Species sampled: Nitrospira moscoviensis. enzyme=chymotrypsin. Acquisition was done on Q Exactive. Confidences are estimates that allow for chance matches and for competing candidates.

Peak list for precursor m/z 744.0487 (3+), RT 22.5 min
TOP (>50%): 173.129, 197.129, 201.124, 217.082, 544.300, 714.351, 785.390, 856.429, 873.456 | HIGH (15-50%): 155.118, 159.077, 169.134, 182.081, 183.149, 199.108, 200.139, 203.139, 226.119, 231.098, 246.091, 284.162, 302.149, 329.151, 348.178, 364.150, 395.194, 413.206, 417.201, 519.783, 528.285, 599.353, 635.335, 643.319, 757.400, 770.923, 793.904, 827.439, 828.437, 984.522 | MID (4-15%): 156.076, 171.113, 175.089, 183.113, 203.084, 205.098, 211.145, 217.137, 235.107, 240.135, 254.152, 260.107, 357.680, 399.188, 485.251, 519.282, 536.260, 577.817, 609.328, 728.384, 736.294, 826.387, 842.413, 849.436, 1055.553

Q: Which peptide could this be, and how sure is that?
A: ARQESAAAAKAVDDANKQMAAL (high)

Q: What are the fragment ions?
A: y2 = 203.139, b7++ = 357.680, b4 = 485.251, b11-H2O++ = 519.282, b11-H2O++ isotope = 519.783, b11++ = 528.285, b12++ = 577.817, b13++ = 635.335, b6 = 643.319, b7 = 714.351, a8 = 757.400, b8 = 785.390, a9 = 828.437, b17++ = 849.436, b9 = 856.429, y18++ = 873.456, b10 = 984.522, b11 = 1055.553

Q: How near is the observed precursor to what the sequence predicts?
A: The error is +3.2 ppm relative to the theoretical m/z of 744.0463.

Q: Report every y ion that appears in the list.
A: y2 and y18.

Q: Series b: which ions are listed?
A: b4, b6, b7, b8, b9, b10, b11, b12, b13 and b17.